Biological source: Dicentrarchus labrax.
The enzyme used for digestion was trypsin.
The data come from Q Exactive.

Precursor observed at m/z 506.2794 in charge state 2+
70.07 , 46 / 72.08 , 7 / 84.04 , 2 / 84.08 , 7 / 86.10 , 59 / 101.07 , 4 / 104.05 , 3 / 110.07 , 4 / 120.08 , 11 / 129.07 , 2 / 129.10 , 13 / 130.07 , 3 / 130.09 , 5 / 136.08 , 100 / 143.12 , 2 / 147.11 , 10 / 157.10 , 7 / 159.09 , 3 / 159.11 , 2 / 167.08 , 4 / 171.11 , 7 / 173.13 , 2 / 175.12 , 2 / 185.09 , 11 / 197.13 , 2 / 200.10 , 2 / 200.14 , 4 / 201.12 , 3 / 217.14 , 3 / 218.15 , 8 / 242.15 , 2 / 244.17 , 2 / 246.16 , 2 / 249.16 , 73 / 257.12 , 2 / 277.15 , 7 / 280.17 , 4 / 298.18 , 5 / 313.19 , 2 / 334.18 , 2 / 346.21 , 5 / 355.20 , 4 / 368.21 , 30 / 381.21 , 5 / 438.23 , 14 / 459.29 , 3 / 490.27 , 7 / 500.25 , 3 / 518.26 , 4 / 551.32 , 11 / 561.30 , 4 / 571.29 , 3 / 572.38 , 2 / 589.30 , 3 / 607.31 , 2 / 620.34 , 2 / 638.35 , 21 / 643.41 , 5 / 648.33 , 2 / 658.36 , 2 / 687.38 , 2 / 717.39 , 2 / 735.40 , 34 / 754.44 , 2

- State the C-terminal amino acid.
  Lysine [K].

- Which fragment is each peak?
  147.11 [y1 +K]; 218.15 [y2 +A]; 381.21 [y3 +Y]; 438.23 [y4 +G]; 551.32 [y5 +L]; 638.35 [y6 +S]; 735.40 [y7 +P]; 368.21 [y7 2+]; 277.15 [b2 +YL]; 129.10 [y1-H2O]; 130.09 [y1-NH3]; 200.14 [y2-H2O]; 201.12 [y2-NH3]; 620.34 [y6-H2O]; 717.39 [y7-H2O]; 249.16 [a2]; 346.21 [a3]; 157.10 [int. PS-CO]; 167.08 [int. PS-H2O]; 185.09 [int. PS]; 280.17 [int. LPS-H2O]; 298.18 [int. LPS]; 334.18 [int. LGY]; 355.20 [int. PSLG]; 518.26 [int. PSLGY]; 589.30 [int. PSLGYA]; 70.07 [imm. P]; 84.08 [imm. K-NH3]; 86.10 [imm. L/I]; 136.08 [imm. Y]

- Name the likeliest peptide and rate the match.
  YLPSLGYAK (confidence 99%)
Probable co-eluting peptide: LGAQALLGAAK, charge 2, m/z 506.81; its peaks: 171.11 [b2]; 242.15 [b3]; 459.29 [y5]; 572.38 [y6]; 643.41 [y7]